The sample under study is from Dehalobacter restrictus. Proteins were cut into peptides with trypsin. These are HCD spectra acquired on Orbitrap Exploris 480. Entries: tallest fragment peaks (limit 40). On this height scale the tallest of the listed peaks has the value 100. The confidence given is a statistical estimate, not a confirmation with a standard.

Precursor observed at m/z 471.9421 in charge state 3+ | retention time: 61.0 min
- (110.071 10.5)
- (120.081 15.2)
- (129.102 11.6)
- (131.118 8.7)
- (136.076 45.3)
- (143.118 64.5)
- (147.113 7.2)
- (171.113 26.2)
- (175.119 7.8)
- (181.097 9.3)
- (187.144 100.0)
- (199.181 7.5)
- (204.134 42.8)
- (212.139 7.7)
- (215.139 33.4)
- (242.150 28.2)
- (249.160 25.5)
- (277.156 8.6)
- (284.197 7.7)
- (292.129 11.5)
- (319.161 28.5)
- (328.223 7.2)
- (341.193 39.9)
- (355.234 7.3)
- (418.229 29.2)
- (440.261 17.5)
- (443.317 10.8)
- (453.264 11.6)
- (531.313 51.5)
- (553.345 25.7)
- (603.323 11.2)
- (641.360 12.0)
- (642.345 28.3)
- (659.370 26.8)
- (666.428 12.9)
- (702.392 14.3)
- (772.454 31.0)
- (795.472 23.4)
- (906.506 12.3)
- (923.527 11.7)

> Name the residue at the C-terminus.
K, that is, lysine.

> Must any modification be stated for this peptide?
None.

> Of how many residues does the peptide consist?
Residues: 12.

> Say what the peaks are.
Imm-H (110.071) | y1-H2O (129.102) | Imm-Y (136.076) | y1 (147.113) | a2 (187.144) | y2 (204.134) | b2 (215.139) | internal-LY-CO (249.160) | internal-LY (277.156) | internal-YQ (292.129) | b3 (328.223) | y3 (341.193) | y4 (440.261) | y8-H2O(2+) (453.264) | y5 (553.345) | y6 (666.428) | y7 (795.472) | y8-NH3 (906.506) | y8 (923.527)

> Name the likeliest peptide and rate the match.
TLLYQEILVHGK
Certainty: high, 99%
Alternatives: nothing close

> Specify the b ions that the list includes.
b2 and b3.

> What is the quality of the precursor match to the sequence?
The m/z should be 471.9415 in theory, so the error is +1.2 ppm.

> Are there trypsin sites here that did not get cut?
No, none.